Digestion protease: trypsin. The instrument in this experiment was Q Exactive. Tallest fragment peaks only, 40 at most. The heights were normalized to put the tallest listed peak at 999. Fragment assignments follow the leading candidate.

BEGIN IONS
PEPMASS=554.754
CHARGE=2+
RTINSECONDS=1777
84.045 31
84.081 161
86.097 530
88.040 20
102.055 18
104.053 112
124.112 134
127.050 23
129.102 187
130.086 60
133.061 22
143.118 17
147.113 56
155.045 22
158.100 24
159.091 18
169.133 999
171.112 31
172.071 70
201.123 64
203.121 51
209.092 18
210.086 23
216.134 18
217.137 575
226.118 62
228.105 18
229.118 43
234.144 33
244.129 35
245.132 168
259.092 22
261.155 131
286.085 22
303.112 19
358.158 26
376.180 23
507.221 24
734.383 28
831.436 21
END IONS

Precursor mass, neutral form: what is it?
It comes to 1107.493 Da, via (m/z − 1.00728) × 2.

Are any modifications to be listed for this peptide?
None to report.

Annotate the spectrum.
{"Imm-E-H2O": 84.045, "Imm-K-NH3": 84.081, "Imm-L/I": 86.097, "Imm-D": 88.040, "Imm-E": 102.055, "Imm-M": 104.053, "y_1-H2O": 129.102, "y_1-NH3": 130.086, "y_1": 147.113, "int. VE-CO": 201.123, "a_2": 217.137, "int. VE": 229.118, "y_2-NH3": 244.129, "b_2": 245.132, "int. EE": 259.092, "y_2": 261.155, "int. VEE": 358.158, "y_3": 376.180, "y_4": 507.221}

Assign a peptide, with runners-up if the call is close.
IMVEEMDNK
Est. probability: 0.99
Other contenders: none

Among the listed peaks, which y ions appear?
y1, y2, y3 and y4.

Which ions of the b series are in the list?
b2.

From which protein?
YwhD family protein (BG04_2188, A0A0B6AVU0), residues 131 to 139.

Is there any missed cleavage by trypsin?
Count: 0.